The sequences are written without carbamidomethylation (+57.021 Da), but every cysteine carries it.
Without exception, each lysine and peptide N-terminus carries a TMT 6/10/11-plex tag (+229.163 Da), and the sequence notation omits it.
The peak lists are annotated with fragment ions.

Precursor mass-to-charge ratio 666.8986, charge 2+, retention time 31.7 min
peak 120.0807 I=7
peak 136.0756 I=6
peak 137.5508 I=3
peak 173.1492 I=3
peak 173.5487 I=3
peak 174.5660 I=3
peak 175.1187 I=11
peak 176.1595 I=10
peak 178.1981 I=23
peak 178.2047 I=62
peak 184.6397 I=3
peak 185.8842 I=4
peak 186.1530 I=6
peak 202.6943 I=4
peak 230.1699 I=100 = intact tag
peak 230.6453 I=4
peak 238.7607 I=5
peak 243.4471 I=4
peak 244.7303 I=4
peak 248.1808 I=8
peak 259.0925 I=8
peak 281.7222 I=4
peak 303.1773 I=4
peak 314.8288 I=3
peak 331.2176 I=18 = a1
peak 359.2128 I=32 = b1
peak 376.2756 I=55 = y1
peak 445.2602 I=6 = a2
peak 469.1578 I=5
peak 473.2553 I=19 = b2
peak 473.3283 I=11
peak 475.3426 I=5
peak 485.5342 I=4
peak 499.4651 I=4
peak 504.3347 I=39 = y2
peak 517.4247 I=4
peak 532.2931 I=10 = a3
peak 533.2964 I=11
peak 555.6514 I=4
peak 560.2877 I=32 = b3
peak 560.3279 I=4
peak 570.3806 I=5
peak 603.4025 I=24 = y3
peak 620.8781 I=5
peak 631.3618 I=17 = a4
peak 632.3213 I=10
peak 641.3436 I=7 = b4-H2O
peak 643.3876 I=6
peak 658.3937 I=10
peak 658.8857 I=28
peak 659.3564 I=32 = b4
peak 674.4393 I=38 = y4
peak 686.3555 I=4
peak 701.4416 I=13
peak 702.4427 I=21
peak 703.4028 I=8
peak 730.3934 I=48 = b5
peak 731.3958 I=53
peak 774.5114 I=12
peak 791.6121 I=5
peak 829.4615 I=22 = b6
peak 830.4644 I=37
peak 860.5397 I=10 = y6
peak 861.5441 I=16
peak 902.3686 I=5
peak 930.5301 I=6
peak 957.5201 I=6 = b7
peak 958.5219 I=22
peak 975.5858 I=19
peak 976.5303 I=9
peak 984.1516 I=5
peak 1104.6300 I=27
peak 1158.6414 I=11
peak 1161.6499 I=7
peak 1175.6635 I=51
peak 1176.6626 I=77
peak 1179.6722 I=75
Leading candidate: ENSVAVQK (confidence 99%)
Modifications: only the fixed ones | Calculated mass: 1331.7815 Da | Matched intensity: 39% | Bond coverage: 7 of 7 | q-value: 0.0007 | Measured neutral mass: 1331.783 Da

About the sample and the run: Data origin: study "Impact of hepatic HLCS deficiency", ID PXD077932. Sample origin: Mus musculus. Sample conditions: run type: fraction series; material: liver; genotype: Hlcs floxed; time: 24 h fasted; tmt mix: eGFP-injected control and iCre-injected Hlcs liver knockout; fraction: 15. enzyme=trypsin. Instrument: Orbitrap Fusion Lumos, HCD.